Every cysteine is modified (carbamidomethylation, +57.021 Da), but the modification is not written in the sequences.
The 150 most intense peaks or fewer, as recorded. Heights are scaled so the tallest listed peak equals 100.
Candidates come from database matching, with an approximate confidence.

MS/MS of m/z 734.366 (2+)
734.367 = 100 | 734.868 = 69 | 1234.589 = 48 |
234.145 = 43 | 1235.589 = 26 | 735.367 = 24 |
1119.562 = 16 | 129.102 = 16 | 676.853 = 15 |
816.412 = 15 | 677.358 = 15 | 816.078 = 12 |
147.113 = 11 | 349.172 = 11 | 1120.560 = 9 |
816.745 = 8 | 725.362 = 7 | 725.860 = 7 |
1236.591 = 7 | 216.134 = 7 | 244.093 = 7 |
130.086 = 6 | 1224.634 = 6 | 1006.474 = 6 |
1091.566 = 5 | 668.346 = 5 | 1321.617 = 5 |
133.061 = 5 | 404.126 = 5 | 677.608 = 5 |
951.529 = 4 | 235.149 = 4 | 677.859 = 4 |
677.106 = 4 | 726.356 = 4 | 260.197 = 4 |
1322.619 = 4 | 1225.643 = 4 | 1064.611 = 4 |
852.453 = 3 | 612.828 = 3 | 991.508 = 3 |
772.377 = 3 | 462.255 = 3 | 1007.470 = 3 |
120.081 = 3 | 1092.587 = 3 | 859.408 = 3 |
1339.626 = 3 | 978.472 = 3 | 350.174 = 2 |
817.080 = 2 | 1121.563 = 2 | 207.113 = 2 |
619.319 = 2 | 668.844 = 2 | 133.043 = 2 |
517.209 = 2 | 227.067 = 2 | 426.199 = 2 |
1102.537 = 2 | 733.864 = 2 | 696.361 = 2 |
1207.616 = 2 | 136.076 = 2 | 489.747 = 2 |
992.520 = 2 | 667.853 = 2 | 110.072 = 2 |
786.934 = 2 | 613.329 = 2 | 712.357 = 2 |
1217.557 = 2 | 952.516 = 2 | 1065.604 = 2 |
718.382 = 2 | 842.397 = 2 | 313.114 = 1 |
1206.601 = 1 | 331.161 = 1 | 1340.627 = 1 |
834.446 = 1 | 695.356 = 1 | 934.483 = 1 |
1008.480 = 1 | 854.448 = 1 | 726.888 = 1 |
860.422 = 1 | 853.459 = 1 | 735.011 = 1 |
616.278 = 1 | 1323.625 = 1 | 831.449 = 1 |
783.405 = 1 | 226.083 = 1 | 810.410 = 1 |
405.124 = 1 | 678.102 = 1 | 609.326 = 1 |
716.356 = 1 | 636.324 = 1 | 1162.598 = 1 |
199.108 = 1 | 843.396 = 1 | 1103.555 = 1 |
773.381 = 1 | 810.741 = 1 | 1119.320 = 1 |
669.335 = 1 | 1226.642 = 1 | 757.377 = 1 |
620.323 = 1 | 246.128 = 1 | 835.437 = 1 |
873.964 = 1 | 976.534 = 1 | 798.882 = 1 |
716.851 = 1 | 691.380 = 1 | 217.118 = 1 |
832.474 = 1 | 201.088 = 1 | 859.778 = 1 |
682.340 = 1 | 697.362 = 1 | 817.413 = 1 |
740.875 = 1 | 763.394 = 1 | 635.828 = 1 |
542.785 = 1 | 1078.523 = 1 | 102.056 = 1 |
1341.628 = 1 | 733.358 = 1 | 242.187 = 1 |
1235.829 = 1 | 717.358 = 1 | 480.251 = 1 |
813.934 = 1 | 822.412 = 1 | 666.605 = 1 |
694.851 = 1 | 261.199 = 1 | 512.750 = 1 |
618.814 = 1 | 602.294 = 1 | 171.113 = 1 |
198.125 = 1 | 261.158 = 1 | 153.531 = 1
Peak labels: 147.113 y1 +K, 234.145 y2 +S, 349.172 y3 +D, 462.255 y4 +I, 609.326 y5 +F, 696.361 y6 +S, 852.453 y7 +R, 951.529 y8 +V, 1064.611 y9 +L, 1224.634 y10 +C, 612.828 y10^2, 676.853 y11^2 +Q, 244.093 b2 +DQ, 404.126 b3 +C, 517.209 b4 +L, 616.278 b5 +V, 772.377 b6 +R, 859.408 b7 +S, 1006.474 b8 +F, 1119.562 b9 +I, 1234.589 b10 +D, 1321.617 b11 +S, 129.102 y1-H2O, 130.086 y1-NH3, 216.134 y2-H2O, 217.118 y2-NH3, 331.161 y3-H2O, 834.446 y7-H2O, 835.437 y7-NH3, 1207.616 y10-NH3, 667.853 y11-H2O^2, 668.346 y11-NH3^2, 226.083 b2-H2O, 227.067 b2-NH3, 1102.537 b9-NH3, 1217.557 b10-NH3, 1091.566 a9, 1206.601 a10, 725.362 prec-H2O^2, 734.367 prec^2, 261.158 int. FI, 120.081 imm(F), 133.043 imm(C(cam)), 235.149 y2+i, 350.174 y3+i, 613.329 y10^2+i, 668.844 y11-NH3^2+i, 677.358 y11^2+i, 677.859 y11^2+2i, 697.362 y6+i, 725.860 prec-H2O^2+i, 726.356 prec-H2O^2+2i, 734.868 prec^2+i, 735.367 prec^2+2i, 773.381 b6+i, 853.459 y7+i, 1007.470 b8+i, 1008.480 b8+2i, 1120.560 b9+i, 1121.563 b9+2i, 1225.643 y10+i, 1226.642 y10+2i, 1235.589 b10+i, 1236.591 b10+2i, 1322.619 b11+i, 1323.625 b11+2i
ID: DQCLVRSFIDSK, probability 99%
Molecular formula: C62H102N18O21S | Monoisotopic mass: 1466.7188 Da | Intensity explained: 81% | Backbone bonds with an ion: 11 of 11 | Protein match: AT-rich interactive domain-containing protein 4A (ARID4A, P29374) | Residues: 209-220 | Precursor neutral mass: 1466.717 Da | Residues whose order the peaks leave open: none

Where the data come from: The sample originates from Homo sapiens. Proteins were proteolysed with trypsin. Precursors were fragmented using HCD.